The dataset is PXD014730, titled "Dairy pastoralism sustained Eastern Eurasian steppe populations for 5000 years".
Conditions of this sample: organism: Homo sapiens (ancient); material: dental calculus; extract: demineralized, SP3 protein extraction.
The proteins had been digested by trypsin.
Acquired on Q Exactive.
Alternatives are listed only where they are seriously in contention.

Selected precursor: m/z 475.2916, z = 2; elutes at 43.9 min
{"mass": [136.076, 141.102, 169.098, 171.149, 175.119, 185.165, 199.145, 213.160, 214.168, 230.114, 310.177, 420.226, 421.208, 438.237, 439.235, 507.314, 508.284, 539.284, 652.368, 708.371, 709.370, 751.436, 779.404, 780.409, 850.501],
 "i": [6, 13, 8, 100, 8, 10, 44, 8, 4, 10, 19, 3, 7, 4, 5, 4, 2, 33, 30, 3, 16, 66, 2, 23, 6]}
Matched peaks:
- y2+, 310.177
- y3+, 438.237
- y4+, 539.284
- y5+, 652.368
- y6+, 751.436
- y7+, 850.501
- b2+, 199.145
- y3-H2O+, 420.226
- y3-NH3+, 421.208
- a2+, 171.149
- int. VL-CO, 185.165
- int. VL, 213.160
- int. TQ, 230.114
- Imm-Y, 136.076
Rank 1: VVVLTQYK (0.99)
Molecular formula: C45H76N10O12 | Monoisotopic mass: 948.5644 Da | Precursor mass error: +4.4 ppm | Precursor neutral mass: 948.569 Da | Residues the ladder does not order: Y7-K8